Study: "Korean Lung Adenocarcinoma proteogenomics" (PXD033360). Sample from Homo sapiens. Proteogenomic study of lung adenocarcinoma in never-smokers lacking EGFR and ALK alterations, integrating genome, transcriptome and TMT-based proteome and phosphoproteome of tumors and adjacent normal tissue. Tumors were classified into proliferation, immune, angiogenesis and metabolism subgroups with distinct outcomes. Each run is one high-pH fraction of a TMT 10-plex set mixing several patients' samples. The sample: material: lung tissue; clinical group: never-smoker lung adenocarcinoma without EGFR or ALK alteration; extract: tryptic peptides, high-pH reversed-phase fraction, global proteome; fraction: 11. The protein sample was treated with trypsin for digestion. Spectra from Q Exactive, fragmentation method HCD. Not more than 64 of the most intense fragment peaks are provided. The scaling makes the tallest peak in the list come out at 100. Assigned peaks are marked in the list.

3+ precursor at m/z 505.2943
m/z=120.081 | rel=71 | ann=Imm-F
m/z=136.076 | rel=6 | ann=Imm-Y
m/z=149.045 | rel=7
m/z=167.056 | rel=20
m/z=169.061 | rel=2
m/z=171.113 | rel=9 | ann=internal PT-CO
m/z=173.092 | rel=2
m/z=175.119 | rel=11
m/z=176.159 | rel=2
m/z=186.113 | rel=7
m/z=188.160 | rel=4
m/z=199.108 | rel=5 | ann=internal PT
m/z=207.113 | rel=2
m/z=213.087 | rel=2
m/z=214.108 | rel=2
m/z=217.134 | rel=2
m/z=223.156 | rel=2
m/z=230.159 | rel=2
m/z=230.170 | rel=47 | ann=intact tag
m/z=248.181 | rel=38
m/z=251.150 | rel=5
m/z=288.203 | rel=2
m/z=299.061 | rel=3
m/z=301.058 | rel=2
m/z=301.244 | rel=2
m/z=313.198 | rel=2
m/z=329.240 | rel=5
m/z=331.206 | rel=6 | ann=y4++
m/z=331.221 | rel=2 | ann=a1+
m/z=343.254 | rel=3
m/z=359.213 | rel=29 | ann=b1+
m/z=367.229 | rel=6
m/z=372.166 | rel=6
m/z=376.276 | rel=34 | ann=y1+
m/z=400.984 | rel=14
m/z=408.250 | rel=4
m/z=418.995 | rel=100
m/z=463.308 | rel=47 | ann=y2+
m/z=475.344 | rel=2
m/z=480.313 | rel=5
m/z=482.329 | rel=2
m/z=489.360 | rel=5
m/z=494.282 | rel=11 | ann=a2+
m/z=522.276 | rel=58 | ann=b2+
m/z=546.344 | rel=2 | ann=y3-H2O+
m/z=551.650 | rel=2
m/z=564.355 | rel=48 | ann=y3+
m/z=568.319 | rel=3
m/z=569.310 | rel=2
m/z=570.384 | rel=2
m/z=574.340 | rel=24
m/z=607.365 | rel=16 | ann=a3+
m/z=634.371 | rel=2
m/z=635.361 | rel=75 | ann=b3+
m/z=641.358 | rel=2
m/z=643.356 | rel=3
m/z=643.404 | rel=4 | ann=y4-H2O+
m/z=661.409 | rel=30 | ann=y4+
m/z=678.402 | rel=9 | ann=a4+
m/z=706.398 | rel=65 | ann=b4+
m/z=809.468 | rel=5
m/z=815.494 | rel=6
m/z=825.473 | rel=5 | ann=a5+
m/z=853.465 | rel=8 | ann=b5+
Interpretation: [TMT6plex]-EYLAFPTSK[TMT6plex] - 99%
Chemical formula: C66[13C]8H114N12[15N]2O19
Monoisotopic mass: 1512.8594 Da
Precursor error: +1.1 ppm
Backbone bonds with an ion: 8 of 8
From protein: Sphingomyelin phosphodiesterase 3 (SMPD3, Q9NY59)
Position in protein: 580-588
Neutral mass: 1512.861 Da
Residues the ladder does not order: none